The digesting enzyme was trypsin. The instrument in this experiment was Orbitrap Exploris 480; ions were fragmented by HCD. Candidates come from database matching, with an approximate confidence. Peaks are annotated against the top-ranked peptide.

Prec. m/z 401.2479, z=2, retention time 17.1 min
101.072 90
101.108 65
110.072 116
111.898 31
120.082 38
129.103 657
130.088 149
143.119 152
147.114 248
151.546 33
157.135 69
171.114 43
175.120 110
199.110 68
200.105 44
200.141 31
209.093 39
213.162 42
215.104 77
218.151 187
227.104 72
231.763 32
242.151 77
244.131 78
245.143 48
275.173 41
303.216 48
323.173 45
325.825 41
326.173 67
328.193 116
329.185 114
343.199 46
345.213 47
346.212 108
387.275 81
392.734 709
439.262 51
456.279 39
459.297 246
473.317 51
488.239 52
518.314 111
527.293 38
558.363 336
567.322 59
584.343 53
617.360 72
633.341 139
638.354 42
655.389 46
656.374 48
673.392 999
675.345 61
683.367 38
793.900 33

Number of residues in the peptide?
Residues: 7.

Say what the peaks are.
147.114	y1 +K
218.151	y2 +A
346.212	y3 +Q
459.297	y4 +L
558.363	y5 +V
673.392	y6 +D
244.131	b2 +KD
343.199	b3 +V
456.279	b4 +L
584.343	b5 +Q
655.389	b6 +A
328.193	b6 2+
129.103	y1-H2O
130.088	y1-NH3
200.141	y2-H2O
329.185	y3-NH3
656.374	y6-NH3
227.104	b2-NH3
326.173	b3-NH3
439.262	b4-NH3
567.322	b5-NH3
638.354	b6-NH3
101.108	a1
392.734	prec-NH3 2+
200.105	QA internal
213.162	VL internal
215.104	DV internal
242.151	LQ internal
101.072	Q immonium

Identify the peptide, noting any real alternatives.
KDVLQAK [very high]

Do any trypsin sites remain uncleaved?
Yes; the enzyme missed 1, after K1.

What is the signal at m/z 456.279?
The peak at m/z 456.279 belongs to b4, i.e. the first 4 residues (KDVL), charge 1+.

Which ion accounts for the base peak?
The peak at m/z 673.392 is assigned to y6, which represents the last 6 residues (DVLQAK), charge 1+.

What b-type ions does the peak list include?
b2, b3, b4, b5 and b6.